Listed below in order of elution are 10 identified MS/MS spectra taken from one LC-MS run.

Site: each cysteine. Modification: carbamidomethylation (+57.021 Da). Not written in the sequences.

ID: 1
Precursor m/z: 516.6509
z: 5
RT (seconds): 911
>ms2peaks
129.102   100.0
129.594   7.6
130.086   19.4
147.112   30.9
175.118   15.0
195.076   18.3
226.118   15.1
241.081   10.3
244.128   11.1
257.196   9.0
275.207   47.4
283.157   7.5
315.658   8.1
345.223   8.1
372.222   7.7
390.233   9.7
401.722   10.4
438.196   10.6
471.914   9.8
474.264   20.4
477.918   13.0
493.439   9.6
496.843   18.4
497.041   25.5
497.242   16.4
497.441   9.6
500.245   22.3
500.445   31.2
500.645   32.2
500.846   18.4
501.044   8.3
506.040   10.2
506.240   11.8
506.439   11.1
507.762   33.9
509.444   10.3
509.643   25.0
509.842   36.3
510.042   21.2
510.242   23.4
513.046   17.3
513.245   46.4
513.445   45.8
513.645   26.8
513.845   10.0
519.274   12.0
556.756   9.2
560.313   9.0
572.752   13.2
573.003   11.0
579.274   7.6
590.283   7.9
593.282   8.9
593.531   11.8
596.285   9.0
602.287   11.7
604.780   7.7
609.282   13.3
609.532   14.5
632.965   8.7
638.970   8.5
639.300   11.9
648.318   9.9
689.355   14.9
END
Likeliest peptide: QM(+15.99)KDKQDEEQRLKEEEEDKK
Estimated probability: 0.90
Backbone bonds with an ion: 7 of 19 | Order taken from the database: Q1-Q6, D7-E9, Q10-E15
Identified fragments:
- y1-18, 129.102
- y2, 275.207
- prec-17^5+, 513.245
- prec-17^5+ 13C, 513.445
- y1, 147.112
- prec-17^5+ 13C2, 513.645
- y1-17, 130.086
- prec-18^5+, 513.046
- y11^3+, 477.918
- y4, 519.274
- y14^3+, 602.287
- prec-17^5+ 13C3, 513.845
- y5, 648.318
- y3, 390.233
- y2-18, 257.196
- y5-18^2+, 315.658
- y3-18, 372.222
- y2-17^2+, 129.594

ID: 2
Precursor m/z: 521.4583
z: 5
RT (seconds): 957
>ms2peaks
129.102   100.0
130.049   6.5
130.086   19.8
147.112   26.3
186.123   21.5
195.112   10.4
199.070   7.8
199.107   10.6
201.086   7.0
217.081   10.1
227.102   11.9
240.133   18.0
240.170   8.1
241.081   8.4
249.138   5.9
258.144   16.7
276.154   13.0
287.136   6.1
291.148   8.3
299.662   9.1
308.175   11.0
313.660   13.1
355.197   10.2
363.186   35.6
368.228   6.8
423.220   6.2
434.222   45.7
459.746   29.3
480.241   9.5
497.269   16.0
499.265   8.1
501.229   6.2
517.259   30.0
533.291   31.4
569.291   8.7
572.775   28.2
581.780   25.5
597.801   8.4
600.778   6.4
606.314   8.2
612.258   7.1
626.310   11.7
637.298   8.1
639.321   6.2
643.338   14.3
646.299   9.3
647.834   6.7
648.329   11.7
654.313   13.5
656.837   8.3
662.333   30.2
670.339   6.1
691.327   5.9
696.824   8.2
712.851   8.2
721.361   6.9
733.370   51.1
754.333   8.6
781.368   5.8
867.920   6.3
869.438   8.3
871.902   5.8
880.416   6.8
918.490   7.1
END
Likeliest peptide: KKEQEPEKVDTEEDGKAEVASEK
Estimated probability: 0.99
Backbone bonds with an ion: 18 of 22 | Order taken from the database: E3-E5, P6-E7
Identified fragments:
- b2^2+, 129.102
- y7, 733.370
- y4, 434.222
- y3, 363.186
- y5, 533.291
- y6, 662.333
- y10^2+, 517.259
- y9^2+, 459.746
- y11-18^2+, 572.775
- y1, 147.112
- y11^2+, 581.780
- int(GK), 186.123
- y1-17, 130.086
- y2-18, 258.144
- b4-17, 497.269
- b5, 643.338
- y18^3+, 654.313
- b5-17^2+, 313.660
- y2, 276.154
- int(EP), 227.102
- b11-17^2+, 648.329
- b5-17, 626.310
- int(EP-28), 199.107
- int(PEK), 355.197
- int(DT), 217.081
- y12^2+, 646.299
- int(PEKVD), 569.291
- y14^2+, 754.333
- b10-17^2+, 597.801
- b7, 869.438
- b11^2+, 656.837
- b12-17^2+, 712.851
- b10^2+, 606.314
- y13^2+, 696.824
- b2-17, 240.170
- b8^2+, 499.265
- y12-18^2+, 637.298
- int(DT-18), 199.070
- y9, 918.490
- int(AE), 201.086
- b12^2+, 721.361
- b3-18, 368.228
- b11-18^2+, 647.834
- y16^2+, 867.920
- int(PEKVDT), 670.339
- b4-17^2+, 249.138
- b15^2+, 871.902

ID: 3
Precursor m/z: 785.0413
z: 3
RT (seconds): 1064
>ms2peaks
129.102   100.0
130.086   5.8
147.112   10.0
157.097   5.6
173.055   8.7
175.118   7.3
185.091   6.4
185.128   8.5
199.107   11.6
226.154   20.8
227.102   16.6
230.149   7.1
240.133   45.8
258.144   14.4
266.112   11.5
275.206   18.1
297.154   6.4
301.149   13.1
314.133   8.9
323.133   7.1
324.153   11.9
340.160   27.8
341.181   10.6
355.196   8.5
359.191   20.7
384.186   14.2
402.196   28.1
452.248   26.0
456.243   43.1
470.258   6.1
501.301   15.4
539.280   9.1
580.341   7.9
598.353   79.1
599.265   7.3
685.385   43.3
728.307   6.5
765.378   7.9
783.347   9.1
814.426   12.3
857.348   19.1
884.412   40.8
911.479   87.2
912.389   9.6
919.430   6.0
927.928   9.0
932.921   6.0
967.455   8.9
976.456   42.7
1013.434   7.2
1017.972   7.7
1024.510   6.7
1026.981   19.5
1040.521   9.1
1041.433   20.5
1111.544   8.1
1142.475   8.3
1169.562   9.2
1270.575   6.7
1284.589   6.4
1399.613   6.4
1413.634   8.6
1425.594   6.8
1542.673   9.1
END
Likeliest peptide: (+43.01)-EKTPSPKEEDEEPESPPEKK
Estimated probability: 0.99
Backbone bonds with an ion: 17 of 19 | Order taken from the database: P6-K7, P17-E18
Identified fragments:
- y1-18, 129.102
- y8, 911.479
- y5, 598.353
- int(KE-18), 240.133
- y6, 685.385
- y8^2+, 456.243
- y17^2+, 976.456
- y15^2+, 884.412
- b3, 402.196
- int(PPEK), 452.248
- int(PK), 226.154
- y18^2+, 1026.981
- y2, 275.206
- int(EP), 227.102
- y4, 501.301
- int(KE), 258.144
- b3-18, 384.186
- b2, 301.149
- y7, 814.426
- int(PPE), 324.153
- int(TP), 199.107
- y1, 147.112
- y10, 1169.562
- y13, 1542.673
- int(PSPKE), 539.280
- y9, 1040.521
- y16^2+, 927.928
- y17-18^2+, 967.455
- int(PES), 314.133
- b1, 173.055
- y12, 1413.634
- int(PKE), 355.196
- y5-18, 580.341
- y18-18^2+, 1017.972
- int(PKEED), 599.265
- int(KT), 230.149
- b12-17, 1425.594
- int(PKEEDE), 728.307
- y11, 1284.589
- int(PS), 185.091
- y1-17, 130.086
- int(PS-28), 157.097

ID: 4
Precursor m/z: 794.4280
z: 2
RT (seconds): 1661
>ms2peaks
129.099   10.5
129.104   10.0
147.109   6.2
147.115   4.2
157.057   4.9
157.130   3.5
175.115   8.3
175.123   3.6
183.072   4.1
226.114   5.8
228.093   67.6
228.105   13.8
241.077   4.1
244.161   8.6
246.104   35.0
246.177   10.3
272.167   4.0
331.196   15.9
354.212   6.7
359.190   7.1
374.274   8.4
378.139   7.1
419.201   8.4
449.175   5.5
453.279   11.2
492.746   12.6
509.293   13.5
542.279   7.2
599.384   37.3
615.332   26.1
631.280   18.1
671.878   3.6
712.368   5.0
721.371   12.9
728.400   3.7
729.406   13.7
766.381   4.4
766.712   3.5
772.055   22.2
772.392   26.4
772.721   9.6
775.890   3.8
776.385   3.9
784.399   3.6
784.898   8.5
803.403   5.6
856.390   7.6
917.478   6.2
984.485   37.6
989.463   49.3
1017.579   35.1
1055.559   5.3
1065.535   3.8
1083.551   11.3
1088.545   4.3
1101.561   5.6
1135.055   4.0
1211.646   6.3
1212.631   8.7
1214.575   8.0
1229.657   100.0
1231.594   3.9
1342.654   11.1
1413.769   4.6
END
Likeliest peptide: SSAIPDFRDPQKVK
Estimated probability: 0.99
Backbone bonds with an ion: 8 of 13 | Order taken from the database: P5-D6, F7-D9, P10-Q11
Identified fragments:
- y10, 1229.657
- b3-18, 228.093
- b9, 989.463
- y5, 599.384
- y8, 1017.579
- b3, 246.104
- y10^2+, 615.332
- int(PDFRD), 631.280
- a4, 331.196
- y8^2+, 509.293
- b13^2+, 721.371
- int(PQKV), 453.279
- y2, 246.177
- y10-17, 1212.631
- int(DFR), 419.201
- y3, 374.274
- b11, 1214.575
- b4, 359.190
- int(PQK), 354.212
- y10-18, 1211.646
- y1, 147.109
- b13-18^2+, 712.368
- b2-18, 157.057
- y12, 1413.769
- y11^2+, 671.878

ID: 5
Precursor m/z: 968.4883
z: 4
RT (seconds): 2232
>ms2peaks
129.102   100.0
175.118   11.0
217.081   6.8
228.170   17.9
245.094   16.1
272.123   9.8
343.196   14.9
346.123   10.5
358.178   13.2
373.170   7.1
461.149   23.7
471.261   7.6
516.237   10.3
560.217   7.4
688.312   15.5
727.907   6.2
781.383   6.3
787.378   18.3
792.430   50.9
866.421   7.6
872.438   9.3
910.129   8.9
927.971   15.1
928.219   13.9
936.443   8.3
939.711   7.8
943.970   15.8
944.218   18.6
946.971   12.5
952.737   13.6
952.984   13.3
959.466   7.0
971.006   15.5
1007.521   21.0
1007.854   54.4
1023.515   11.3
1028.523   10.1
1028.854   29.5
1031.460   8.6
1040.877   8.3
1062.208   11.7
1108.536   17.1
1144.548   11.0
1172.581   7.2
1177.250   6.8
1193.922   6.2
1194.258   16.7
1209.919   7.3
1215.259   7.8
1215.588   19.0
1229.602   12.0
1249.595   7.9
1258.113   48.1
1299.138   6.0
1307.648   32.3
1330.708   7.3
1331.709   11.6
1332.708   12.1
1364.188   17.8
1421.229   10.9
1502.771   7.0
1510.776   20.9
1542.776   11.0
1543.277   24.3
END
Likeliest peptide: VKDTEDVPM(+15.99)ILVGNKCDLEDERVVGKEQGQNLAR
Estimated probability: 0.99
Backbone bonds with an ion: 16 of 33 | Order taken from the database: V1-K2, T4-D6, P8-M9, L18-D20, R22-A33
Identified fragments:
- y14^2+, 792.430
- y22^2+, 1258.113
- y23^2+, 1307.648
- y27^3+, 1028.854
- y27^2+ 13C, 1543.277
- int(DTED), 461.149
- y27-64^2+, 1510.776
- y32^3+ 13C, 1215.588
- b7, 787.378
- b2, 228.170
- y24^2+, 1364.188
- y19^2+, 1108.536
- int(PM(+15.99)), 245.094
- b6, 688.312
- y17^2+, 971.006
- b3, 343.196
- int(PM(+15.99)I), 358.178
- y21^2+, 1229.602
- b10, 1144.548
- y1, 175.118
- y27^2+, 1542.776
- int(DTE), 346.123
- b9^2+, 516.237
- y18^2+, 1028.523
- b9, 1031.460
- y22-17^2+, 1249.595
- y32^3+, 1215.259
- b8-18, 866.421
- int(PM(+15.99)IL), 471.261
- y20^2+, 1172.581
- int(DT), 217.081
- y13^2+, 727.907
- y23-17^2+, 1299.138

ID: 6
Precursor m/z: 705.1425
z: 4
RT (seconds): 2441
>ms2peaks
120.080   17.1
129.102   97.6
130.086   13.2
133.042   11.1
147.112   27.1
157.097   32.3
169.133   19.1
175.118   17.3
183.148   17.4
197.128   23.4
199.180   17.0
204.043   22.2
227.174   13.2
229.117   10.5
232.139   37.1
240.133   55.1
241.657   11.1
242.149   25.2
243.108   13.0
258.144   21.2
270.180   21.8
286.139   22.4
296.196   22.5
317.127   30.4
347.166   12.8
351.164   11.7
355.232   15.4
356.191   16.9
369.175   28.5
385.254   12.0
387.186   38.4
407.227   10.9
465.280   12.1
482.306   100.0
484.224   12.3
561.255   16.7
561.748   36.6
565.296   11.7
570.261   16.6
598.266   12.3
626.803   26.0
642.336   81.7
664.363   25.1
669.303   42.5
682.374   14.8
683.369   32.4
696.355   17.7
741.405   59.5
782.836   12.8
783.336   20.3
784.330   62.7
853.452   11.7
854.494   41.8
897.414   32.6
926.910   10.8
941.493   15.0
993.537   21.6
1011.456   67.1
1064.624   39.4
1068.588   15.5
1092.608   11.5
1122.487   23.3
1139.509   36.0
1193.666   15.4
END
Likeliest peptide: EKEPVVVETVEEKKEPILVCPPLR
Estimated probability: 0.90
Backbone bonds with an ion: 11 of 23 | Order taken from the database: E1-K2, P4-V6, V7-K14, P16-I17, P22-L23
Identified fragments:
- y4, 482.306
- y5, 642.336
- y6, 741.405
- b2-18, 240.133
- y7, 854.494
- y9, 1064.624
- b3, 387.186
- b3-18, 369.175
- b6-18, 664.363
- int(PVV), 296.196
- b2, 258.144
- y1, 175.118
- y18^2+, 1068.588
- y10, 1193.666
- b6, 682.374
- y4-17, 465.280
- y3, 385.254
- b5-18, 565.296
- immonium C(cam), 133.042
- y4^2+, 241.657

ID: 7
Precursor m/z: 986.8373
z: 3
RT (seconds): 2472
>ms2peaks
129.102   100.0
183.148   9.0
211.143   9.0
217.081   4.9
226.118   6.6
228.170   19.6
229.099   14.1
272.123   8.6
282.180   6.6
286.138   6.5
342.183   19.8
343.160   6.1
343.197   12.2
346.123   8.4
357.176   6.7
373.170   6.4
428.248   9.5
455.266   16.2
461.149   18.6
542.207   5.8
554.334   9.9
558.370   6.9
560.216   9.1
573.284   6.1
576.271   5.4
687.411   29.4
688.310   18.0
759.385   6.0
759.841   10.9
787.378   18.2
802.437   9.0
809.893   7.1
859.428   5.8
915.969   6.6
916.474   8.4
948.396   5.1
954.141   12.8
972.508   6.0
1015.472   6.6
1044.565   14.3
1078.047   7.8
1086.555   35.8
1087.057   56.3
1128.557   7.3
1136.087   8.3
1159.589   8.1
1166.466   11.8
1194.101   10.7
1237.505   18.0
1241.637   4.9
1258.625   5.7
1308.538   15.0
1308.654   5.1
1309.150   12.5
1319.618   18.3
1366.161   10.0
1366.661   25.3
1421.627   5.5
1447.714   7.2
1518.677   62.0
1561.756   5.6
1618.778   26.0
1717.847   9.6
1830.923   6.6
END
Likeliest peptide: VKDTEDVPMILVGNKCDLEDERVVGK
Estimated probability: 0.99
Backbone bonds with an ion: 17 of 25 | Order taken from the database: V1-K2, T4-E5, P8-M9, L18-E19, R22-K26
Identified fragments:
- y1-18, 129.102
- y19^2+ 13C, 1087.057
- y19^2+, 1086.555
- y6, 687.411
- y14, 1618.778
- y24^2+ 13C, 1366.661
- int(PMI), 342.183
- b2, 228.170
- int(DTED), 461.149
- y11, 1319.618
- b7, 787.378
- b6, 688.310
- int(PMIL), 455.266
- y9, 1044.565
- y23^2+ 13C, 1309.150
- b3, 343.197
- y24^2+, 1366.161
- int(PMILV), 554.334
- y15, 1717.847
- y7, 802.437
- b2-17, 211.143
- y16^2+ 13C, 916.474
- int(DTE), 346.123
- y20^2+, 1136.087
- y10, 1159.589
- y19-17^2+, 1078.047
- b10, 1128.557
- y12, 1447.714
- y14^2+, 809.893
- y5, 558.370
- y16, 1830.923
- b9, 1015.472
- y16^2+, 915.969
- b5, 573.284
- a7, 759.385
- y17^2+, 972.508
- y15^2+, 859.428
- y13, 1561.756
- y23^2+, 1308.654
- b11, 1241.637

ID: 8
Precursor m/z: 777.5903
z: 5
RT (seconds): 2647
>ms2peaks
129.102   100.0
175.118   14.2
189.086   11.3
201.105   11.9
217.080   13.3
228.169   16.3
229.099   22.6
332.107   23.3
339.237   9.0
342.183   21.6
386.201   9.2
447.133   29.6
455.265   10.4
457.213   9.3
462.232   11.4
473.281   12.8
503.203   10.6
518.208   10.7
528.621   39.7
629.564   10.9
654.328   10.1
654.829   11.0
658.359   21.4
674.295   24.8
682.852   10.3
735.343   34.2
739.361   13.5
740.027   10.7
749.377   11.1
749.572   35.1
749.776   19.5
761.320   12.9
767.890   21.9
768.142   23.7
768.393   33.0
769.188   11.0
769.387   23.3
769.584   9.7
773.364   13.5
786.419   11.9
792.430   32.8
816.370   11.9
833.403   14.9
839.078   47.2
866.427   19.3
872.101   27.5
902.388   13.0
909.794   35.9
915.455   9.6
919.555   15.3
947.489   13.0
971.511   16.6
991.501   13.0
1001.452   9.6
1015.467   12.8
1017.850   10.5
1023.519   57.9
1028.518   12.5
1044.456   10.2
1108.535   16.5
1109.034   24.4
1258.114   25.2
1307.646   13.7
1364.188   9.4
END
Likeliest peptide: (+43.01)-VKDTDDVPMILVGNKCDLEDERVVGKEQGQNLAR
Estimated probability: 0.90
Backbone bonds with an ion: 15 of 33 | Order taken from the database: V1-D3, T4-V7, G13-K15, D17-D20, E21-K26, G29-Q30, N31-A33
Identified fragments:
- y27^3+, 1023.519
- y22^3+, 839.078
- y14^3+, 528.621
- y24^3+, 909.794
- y14^2+, 792.430
- int(DTDD), 447.133
- y23^3+, 872.101
- y22^2+, 1258.114
- y19^2+ 13C, 1109.034
- int(DTD), 332.107
- y7-17, 769.387
- int(PMI), 342.183
- y6, 658.359
- y19^2+, 1108.535
- y1, 175.118
- y23^2+, 1307.646
- y19^3+, 739.361
- y25^3+, 947.489
- y4, 473.281
- y18^2+, 1028.518
- y7, 786.419
- b7, 816.370
- int(PMIL), 455.265
- b9, 1044.456
- y8, 915.455
- y24^2+, 1364.188
- b8^2+, 457.213
- b3, 386.201

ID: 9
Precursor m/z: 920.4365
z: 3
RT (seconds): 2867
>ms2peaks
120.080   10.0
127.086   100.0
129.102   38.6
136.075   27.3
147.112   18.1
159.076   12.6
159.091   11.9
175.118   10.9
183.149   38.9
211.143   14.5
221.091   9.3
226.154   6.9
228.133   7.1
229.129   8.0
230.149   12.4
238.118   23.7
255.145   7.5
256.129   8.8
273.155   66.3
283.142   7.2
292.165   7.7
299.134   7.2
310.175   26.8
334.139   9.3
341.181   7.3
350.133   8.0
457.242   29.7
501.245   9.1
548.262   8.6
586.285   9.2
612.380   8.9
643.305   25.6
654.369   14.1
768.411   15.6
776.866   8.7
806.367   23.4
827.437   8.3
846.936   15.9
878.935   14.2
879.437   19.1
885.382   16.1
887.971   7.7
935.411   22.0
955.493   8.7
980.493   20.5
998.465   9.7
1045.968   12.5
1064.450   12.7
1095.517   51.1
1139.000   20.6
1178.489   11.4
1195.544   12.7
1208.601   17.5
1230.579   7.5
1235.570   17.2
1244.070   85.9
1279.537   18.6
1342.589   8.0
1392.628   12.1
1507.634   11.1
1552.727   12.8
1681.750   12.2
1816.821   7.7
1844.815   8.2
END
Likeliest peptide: (+43.01)-TKPIWTRNPDDITNEEYGEFYK
Estimated probability: 0.99
Backbone bonds with an ion: 15 of 21 | Order taken from the database: T1-K2, T6-D11
Identified fragments:
- y20^2+, 1244.070
- b2, 273.155
- int(PI-28), 183.149
- y1-18, 129.102
- y3, 457.242
- immonium Y, 136.075
- y2, 310.175
- y5, 643.305
- y6, 806.367
- y7, 935.411
- y18^2+, 1139.000
- y10, 1279.537
- y1, 147.112
- int(PIWTRN), 768.411
- int(PI), 211.143
- int(PIWTR), 654.369
- y8, 1064.450
- y19^2+, 1195.544
- y17^2+, 1045.968
- y11, 1392.628
- immonium W, 159.091
- y9, 1178.489
- immonium F, 120.080
- int(YG), 221.091
- int(GEF), 334.139
- y4, 586.285
- b2-17, 256.129
- int(EYG), 350.133
- y2-18, 292.165
- b2-18, 255.145
- int(KP), 226.154

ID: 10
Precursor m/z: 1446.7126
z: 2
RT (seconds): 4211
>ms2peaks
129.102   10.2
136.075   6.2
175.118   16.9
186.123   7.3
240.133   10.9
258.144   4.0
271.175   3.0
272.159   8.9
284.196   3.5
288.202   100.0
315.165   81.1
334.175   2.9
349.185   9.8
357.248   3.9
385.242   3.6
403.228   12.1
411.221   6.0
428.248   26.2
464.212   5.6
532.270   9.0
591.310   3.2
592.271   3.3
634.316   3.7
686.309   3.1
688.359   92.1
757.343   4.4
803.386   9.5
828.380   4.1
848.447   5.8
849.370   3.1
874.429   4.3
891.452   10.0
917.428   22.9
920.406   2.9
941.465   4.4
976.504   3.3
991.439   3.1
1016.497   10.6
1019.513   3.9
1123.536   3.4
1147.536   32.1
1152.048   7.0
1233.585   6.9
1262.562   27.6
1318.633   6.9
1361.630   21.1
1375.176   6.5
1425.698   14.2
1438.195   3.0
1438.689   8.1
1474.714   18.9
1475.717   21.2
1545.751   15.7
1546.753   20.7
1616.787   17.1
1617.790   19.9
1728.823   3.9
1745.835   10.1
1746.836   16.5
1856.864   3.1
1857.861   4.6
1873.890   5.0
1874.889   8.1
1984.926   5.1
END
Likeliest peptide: (+43.01)-TLGLYGKDQQEAALVDMVNDGVEDLR
Estimated probability: 0.99
Backbone bonds with an ion: 21 of 25 | Order taken from the database: T1-L2, G6-D8, G21-V22
Identified fragments:
- y2, 288.202
- y6, 688.359
- b3, 315.165
- y10, 1147.536
- y11, 1262.562
- b4, 428.248
- y8, 917.428
- y13 13C, 1475.717
- y12, 1361.630
- y14 13C, 1546.753
- y15 13C, 1617.790
- y13, 1474.714
- y15, 1616.787
- y1, 175.118
- y16 13C, 1746.836
- y14, 1545.751
- y3, 403.228
- b2-18, 240.133
- y9, 1016.497
- y16, 1745.835
- b8, 891.452
- int(YGK), 349.185
- y7, 803.386
- y4, 532.270
- y17 13C, 1874.889
- prec-17^2+ 13C, 1438.689
- int(GK), 186.123
- immonium Y, 136.075
- int(YGKD), 464.212
- y18-17, 1984.926
- y17, 1873.890
- y17-17 13C, 1857.861
- b8-17, 874.429
- b2, 258.144
- b16-17, 1728.823
- b9, 1019.513
- int(LGL), 284.196
- b5, 591.310
- y17-17, 1856.864
- prec-17^2+, 1438.195
- y2-17, 271.175
- int(GLY), 334.175

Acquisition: Organism(s): Homo sapiens. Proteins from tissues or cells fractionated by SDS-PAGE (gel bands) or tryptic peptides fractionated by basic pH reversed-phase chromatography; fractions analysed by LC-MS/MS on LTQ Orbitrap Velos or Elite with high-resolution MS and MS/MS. The sample: clinical group: histologically normal; time: fetal; material: testis; extract: basic reversed-phase peptide fractionation; method: basic reversed-phase fractionation, LTQ Orbitrap Elite; fraction: 17. Proteins were proteolysed with trypsin. The fragmentation method was HCD.